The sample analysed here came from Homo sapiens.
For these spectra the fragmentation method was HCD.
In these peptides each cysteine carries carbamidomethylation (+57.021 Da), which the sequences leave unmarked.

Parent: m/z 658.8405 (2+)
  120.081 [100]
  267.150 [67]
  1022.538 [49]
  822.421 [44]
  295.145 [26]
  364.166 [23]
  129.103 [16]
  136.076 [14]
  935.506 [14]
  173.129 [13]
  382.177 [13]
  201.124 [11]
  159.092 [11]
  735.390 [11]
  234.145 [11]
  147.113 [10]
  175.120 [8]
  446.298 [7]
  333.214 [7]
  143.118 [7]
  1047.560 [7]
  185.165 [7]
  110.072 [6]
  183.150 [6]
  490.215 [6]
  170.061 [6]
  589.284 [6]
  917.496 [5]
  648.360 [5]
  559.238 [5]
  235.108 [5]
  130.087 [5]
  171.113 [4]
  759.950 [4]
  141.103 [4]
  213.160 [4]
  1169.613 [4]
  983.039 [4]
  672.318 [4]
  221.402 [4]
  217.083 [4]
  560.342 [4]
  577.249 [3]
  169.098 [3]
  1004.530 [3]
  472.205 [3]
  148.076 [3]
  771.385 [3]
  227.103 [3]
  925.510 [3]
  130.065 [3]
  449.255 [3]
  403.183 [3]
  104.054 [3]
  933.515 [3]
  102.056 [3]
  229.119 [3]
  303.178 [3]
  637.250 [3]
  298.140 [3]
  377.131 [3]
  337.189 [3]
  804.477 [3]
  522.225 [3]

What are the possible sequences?
1. FFSISSSDLVSK | 99%

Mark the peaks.
F immonium (120.08), y1-H2O (129.10), y1-NH3 (130.09), y1 (147.11), SI-CO internal (173.13), LV-CO internal (185.17), SI internal (201.12), LV internal (213.16), DL internal (229.12), y2 (234.15), FS internal (235.11), a2 (267.15), b2 (295.15), y3 (333.21), b3-H2O (364.17), SSSD internal (377.13), b3 (382.18), SSDL internal (403.18), y4 (446.30), y6 (648.36), y7 (735.39), y8 (822.42), y9-H2O (917.50), y9 (935.51), y10-H2O (1004.53), y10 (1022.54), y11 (1169.61)

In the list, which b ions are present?
b2 and b3.

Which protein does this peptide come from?
Vacuolar protein sorting-associated protein 4B (VPS4B, O75351), residues 196 to 207.

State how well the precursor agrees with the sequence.
With a calculated m/z of 658.8403, the error comes to +0.4 ppm.